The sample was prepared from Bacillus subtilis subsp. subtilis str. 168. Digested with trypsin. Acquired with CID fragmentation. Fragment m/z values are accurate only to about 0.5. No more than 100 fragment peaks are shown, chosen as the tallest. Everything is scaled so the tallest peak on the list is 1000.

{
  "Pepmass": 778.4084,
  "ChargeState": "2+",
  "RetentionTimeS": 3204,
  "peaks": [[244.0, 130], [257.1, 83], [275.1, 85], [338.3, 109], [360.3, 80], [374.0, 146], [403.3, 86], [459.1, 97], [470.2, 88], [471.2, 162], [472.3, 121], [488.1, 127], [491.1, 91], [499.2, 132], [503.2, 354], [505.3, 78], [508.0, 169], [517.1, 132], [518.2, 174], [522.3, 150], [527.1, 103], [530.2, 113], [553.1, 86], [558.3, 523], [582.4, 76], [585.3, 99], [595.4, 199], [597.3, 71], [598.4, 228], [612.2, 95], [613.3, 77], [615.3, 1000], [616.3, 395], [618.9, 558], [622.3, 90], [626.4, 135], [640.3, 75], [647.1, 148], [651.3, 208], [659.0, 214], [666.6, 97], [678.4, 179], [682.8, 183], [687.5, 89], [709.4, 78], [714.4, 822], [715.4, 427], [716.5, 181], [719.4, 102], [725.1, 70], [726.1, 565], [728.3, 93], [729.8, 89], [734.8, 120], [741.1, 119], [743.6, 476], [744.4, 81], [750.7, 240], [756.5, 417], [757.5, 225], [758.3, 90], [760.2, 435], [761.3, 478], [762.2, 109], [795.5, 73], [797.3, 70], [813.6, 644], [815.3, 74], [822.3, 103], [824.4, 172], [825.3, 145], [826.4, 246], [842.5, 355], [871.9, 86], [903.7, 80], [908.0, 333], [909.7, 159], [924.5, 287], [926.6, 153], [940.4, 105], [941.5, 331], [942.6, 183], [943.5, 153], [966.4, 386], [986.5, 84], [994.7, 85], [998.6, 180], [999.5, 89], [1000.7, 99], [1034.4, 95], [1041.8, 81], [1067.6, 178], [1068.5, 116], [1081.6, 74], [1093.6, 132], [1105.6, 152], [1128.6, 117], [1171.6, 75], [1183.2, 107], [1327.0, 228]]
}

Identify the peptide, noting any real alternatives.
LSGQEDIVVGSPAAGR
Probability: 0.99

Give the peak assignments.
471.2 -> y5 | 558.3 -> y6 | 597.3 -> y7-H2O | 615.3 -> y7 | 616.3 -> y7 isotope | 678.4 -> y14++ | 714.4 -> y8 | 715.4 -> y8 isotope | 795.5 -> y9-H2O | 813.6 -> y9 | 824.4 -> b8-H2O | 842.5 -> b8 | 924.5 -> b9-NH3 | 926.6 -> y10 | 941.5 -> b9 | 942.6 -> b9 isotope | 998.6 -> b10 | 999.5 -> b10 isotope | 1067.6 -> b11-H2O

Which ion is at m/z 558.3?
You are looking at y6 at m/z 558.3, which corresponds to the last 6 residues (SPAAGR), charge 1+.

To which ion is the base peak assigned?
At m/z 615.3: y7, corresponding to the last 7 residues (GSPAAGR), charge 1+.

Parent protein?
Plipastatin synthase subunit B (ppsB, P39846), residues 1304 to 1319.